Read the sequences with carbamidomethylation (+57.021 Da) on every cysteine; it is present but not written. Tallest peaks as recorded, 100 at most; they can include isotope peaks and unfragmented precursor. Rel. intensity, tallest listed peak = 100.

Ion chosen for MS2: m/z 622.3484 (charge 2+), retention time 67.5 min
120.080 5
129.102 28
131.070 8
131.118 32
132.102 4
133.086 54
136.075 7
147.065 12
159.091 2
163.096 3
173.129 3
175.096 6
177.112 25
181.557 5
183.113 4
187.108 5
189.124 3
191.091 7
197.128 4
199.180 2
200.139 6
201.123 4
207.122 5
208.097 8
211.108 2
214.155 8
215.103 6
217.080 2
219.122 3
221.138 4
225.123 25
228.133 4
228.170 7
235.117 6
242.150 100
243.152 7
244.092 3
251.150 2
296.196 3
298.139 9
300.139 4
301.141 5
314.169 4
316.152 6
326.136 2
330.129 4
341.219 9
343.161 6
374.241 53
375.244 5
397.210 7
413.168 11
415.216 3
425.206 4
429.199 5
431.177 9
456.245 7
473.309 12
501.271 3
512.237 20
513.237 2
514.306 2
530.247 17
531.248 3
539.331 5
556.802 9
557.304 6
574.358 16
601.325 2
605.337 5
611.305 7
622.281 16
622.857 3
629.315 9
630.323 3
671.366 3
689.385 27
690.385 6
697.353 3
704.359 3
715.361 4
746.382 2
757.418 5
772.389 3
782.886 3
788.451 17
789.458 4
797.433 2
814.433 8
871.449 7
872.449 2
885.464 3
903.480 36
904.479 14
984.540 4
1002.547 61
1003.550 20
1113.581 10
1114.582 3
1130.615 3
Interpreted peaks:
- y1 +L, 132.102
- y2 +G, 189.124
- y4 +KG, 374.241
- y5 +V, 473.309
- y6 +T, 574.358
- y7 +D, 689.385
- y8 +V, 788.451
- y9 +D, 903.480
- y10 +V, 1002.547
- y11 +Q, 1130.615
- b2 +LQ, 242.150
- b3 +V, 341.219
- b4 +D, 456.245
- b11++, 556.802
- y3-H2O, 228.133
- y9-H2O, 885.464
- y10-H2O, 984.540
- y11-NH3, 1113.581
- b2-NH3, 225.123
- a2, 214.155
- int(TV-CO), 173.129
- int(TV-H2O), 183.113
- int(VD-CO), 187.108
- int(TV), 201.123
- int(VD), 215.103
- int(DT), 217.080
- int(VK), 228.170
- int(VDT-H2O), 298.139
- int(VDV), 314.169
- int(VDT), 316.152
- int(DVD), 330.129
- int(QVD), 343.161
- int(VDVD), 429.199
- int(DVDT), 431.177
- b2 M+1, 243.152
- y4 M+1, 375.244
- b11++ M+1, 557.304
- y7 M+1, 690.385
- y8 M+1, 789.458
- y9 M+1, 904.479
- y10 M+1, 1003.550
- y11-NH3 M+1, 1114.582
What it could be:
- LQVDVDTVKGGL - 0.99
Mods: none
Calculated monoisotopic mass: 1242.6820 Da
Mass error: +0.2 ppm
Source protein: Methanethiol oxidase (SELENBP1, Q13228)
Location: 425-436
Specificity: one end was not made by the enzyme

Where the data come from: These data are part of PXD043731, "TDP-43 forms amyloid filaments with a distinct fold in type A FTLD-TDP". This sample is of Homo sapiens origin. The study determines cryo-EM structures of assembled TDP-43 filaments from prefrontal cortex of individuals with type A FTLD-TDP. Mass spectrometry of the sarkosyl-insoluble, pronase-treated filament fraction was used to identify post-translational modifications of assembled TDP-43. The two runs are STAGE-tip fractions of chymotryptic digests; there is no control group. Cleaved with chymotrypsin. Spectra from Orbitrap Eclipse, fragmentation method HCD.